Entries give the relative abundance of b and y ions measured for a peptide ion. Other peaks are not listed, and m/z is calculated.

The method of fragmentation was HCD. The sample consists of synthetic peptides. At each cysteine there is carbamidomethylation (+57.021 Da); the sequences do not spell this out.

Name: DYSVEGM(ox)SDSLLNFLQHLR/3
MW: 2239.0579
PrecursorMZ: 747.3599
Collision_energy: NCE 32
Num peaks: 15
175.119 68 y1
279.098 62 b2
366.130 59 b3
425.262 76 y3
553.320 56 y4
666.405 26 y5
721.891 29 y12++
813.473 44 y6
823.920 74 y14++
888.441 41 y15++
927.516 100 y7
937.975 32 y16++
981.491 32 y17++
1040.600 71 y8
1240.716 29 y10

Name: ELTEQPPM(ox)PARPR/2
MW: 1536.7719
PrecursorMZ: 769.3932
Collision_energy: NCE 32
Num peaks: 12
175.119 24 y1
243.134 29 b2
272.172 55 y2
344.182 23 b3
469.255 100 y8++
473.224 39 b4
533.285 35 y9++
596.363 30 y5
601.283 20 b5
648.330 20 y11++
704.872 42 y12++
937.504 55 y8

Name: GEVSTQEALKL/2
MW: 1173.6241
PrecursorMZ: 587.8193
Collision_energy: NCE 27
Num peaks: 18
132.102 9 y1
187.071 54 b2
260.197 34 y2
286.140 20 b3
373.172 7 b4
373.281 6 y3
401.737 2 y7++
444.318 6 y4
494.787 13 y9++
522.272 3 b10++
573.361 7 y5
701.419 13 y6
731.321 3 b7
802.467 26 y7
889.499 100 y8
915.442 14 b9
988.567 33 y9
1043.537 7 b10

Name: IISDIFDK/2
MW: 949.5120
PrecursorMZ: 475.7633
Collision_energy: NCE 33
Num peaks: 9
147.113 14 y1
227.175 10 b2
262.140 23 y2
409.208 36 y3
429.234 2 b4
522.292 22 y4
637.319 6 y5
724.351 100 y6
837.435 26 y7

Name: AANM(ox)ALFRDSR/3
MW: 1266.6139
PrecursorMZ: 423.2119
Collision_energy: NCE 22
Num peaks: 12
143.081 17 b2
257.124 2 b3
262.151 13 y2
267.143 1 y4++
340.677 3 y5++
397.219 4 y6++
404.160 2 b4
432.738 11 y7++
503.742 1 b9++
506.256 13 y8++
563.277 100 y9++
598.796 26 y10++

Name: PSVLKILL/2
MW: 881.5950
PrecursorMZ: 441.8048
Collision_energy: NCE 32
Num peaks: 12
132.102 64 y1
185.092 88 b2
245.186 100 y2
284.160 88 b3
319.715 75 b6++
376.257 41 b7++
397.245 48 b4
486.365 61 y4
525.340 54 b5
599.449 57 y5
638.424 58 b6
698.517 29 y6

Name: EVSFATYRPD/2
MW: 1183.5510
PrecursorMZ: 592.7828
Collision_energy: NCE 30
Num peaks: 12
229.118 29 b2
231.098 19 y2
316.150 9 b3
387.199 13 y3
463.219 1 b4
534.256 2 b5
550.262 32 y4
651.310 80 y5
722.347 100 y6
869.415 32 y7
954.468 6 b8
956.447 95 y8

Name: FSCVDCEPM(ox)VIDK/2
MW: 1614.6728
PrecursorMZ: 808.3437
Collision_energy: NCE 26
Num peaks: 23
147.113 10 y1
235.108 12 b2
262.140 41 y2
375.224 30 y3
395.138 38 b3
474.292 10 y4
494.207 14 b4
609.234 15 b5
621.328 3 y5
691.293 46 y11++
718.380 77 y6
734.809 11 y12++
769.264 4 b6
847.423 20 y7
898.307 12 b7
1007.454 36 y8
1122.481 100 y9
1142.395 3 b9
1221.549 38 y10
1241.464 6 b10
1354.548 5 b11
1381.580 8 y11
1468.612 2 y12

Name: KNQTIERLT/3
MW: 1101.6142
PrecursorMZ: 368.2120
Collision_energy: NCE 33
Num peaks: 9
120.066 6 y1
233.150 3 y2
243.145 10 b2
371.204 6 b3
389.251 16 y3
435.743 1 b7++
472.251 15 b4
518.293 100 y4
631.377 14 y5

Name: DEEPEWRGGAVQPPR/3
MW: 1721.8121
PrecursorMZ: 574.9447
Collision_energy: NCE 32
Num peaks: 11
175.119 3 y1
245.077 27 b2
369.224 10 y3
374.119 3 b3
469.270 2 y9++
497.283 4 y4
562.310 19 y10++
626.831 6 y11++
675.357 100 y12++
739.879 22 y13++
781.432 3 y8

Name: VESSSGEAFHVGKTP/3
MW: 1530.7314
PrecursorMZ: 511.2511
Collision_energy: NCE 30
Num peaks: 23
116.071 70 y1
217.118 36 y2
229.118 100 b2
316.150 8 b3
319.685 3 y6++
345.213 3 y3
402.235 11 y4
428.737 2 y8++
493.259 3 y9++
501.303 6 y5
521.769 9 y10++
565.285 14 y11++
608.801 13 y12++
638.362 9 y6
652.318 42 y13++
708.841 4 b14++
716.839 12 y14++
856.468 8 y8
985.510 2 y9
1031.443 3 b10
1042.532 7 y10
1129.564 6 y11
1216.596 4 y12

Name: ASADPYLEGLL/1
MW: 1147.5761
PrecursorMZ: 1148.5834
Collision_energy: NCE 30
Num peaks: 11
159.076 11 b2
245.186 9 y2
345.140 55 b4
442.193 33 b5
544.334 12 y5
605.257 84 b6
718.341 100 b7
804.450 53 y7
847.383 57 b8
904.405 60 b9
1017.489 23 b10

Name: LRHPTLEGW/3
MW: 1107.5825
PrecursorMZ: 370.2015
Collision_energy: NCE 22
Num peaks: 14
204.129 4 b3++
205.097 31 y1
262.119 18 y2
270.192 10 b2
303.180 33 b5++
359.722 19 b6++
407.251 46 b3
424.243 53 b7++
452.754 100 b8++
498.257 7 y8++
504.304 2 b4
605.352 18 b5
718.436 8 b6
847.478 1 b7